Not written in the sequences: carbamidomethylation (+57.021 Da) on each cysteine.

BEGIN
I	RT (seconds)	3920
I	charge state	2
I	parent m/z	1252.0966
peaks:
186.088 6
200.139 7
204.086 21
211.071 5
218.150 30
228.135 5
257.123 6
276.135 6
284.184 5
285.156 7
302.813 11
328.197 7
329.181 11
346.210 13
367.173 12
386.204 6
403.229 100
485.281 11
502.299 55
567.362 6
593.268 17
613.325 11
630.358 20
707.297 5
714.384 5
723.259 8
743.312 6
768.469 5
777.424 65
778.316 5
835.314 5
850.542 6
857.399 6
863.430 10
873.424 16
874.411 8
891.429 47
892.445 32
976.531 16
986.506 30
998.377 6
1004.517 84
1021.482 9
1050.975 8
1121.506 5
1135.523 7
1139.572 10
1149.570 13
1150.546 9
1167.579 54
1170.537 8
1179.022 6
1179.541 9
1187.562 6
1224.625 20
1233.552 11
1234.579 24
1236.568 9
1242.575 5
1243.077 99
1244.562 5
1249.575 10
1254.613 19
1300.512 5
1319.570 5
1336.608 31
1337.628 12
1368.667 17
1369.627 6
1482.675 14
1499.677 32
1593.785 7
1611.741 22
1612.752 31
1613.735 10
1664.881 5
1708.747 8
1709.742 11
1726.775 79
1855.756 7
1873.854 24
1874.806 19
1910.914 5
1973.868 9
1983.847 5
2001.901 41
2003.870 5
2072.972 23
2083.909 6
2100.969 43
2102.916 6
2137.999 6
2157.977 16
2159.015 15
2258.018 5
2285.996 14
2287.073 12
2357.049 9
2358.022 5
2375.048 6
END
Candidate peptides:
* TSRPENAIIYSNNEDFQVGQAK plus a sodium ion in place of a proton (+21.982 Da), site not determined (prob. 0.90)
Protein: Transketolase (Tkt, P40142)
Protein positions: 472-493
Species: Mus musculus
What each peak is:
403.23 y4
1243.08 precursor-H2O++
1004.52 b9
1726.78 b15
777.42 y7
502.30 y5
1167.58 b10
891.43 b8
2100.97 b18
2001.90 b17
1499.68 y13
892.45 y8
1612.75 y14
1336.61 y12
986.51 b9-H2O
218.15 y2
1873.85 b16
2072.97 a18
1611.74 b14
630.36 y6
1254.61 b11
593.27 b5
1368.67 b12
2157.98 b19
873.42 b8-H2O
2159.02 y19
2286.00 b20
1482.68 b13
1149.57 b10-H2O
346.21 y3
329.18 y3-NH3
1709.74 b15-NH3
485.28 y5-NH3
613.33 y6-NH3
863.43 y15++
1249.58 y11
1021.48 y9
2357.05 b21
1150.55 b10-NH3
874.41 b8-NH3
1708.75 b15-H2O
1050.98 b18++
1170.54 b21-NH3++
1135.52 y10
285.16 int(QVG)
200.14 y2-H2O
328.20 y3-H2O
2083.91 b18-NH3
257.12 int(GQA)
1179.02 b21++
386.20 y4-NH3
276.14 int(FQ)
186.09 int(NA)
1910.91 y17
1983.85 b17-H2O
1319.57 y12-NH3
228.14 int(QV)
707.30 b6

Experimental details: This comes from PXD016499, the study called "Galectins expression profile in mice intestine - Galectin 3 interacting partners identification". organism=Mus musculus. Sample conditions: strain: C57BL/6; material: jejunum enterocytes. The proteins underwent trypsin digestion. The peptide ions were fragmented by HCD.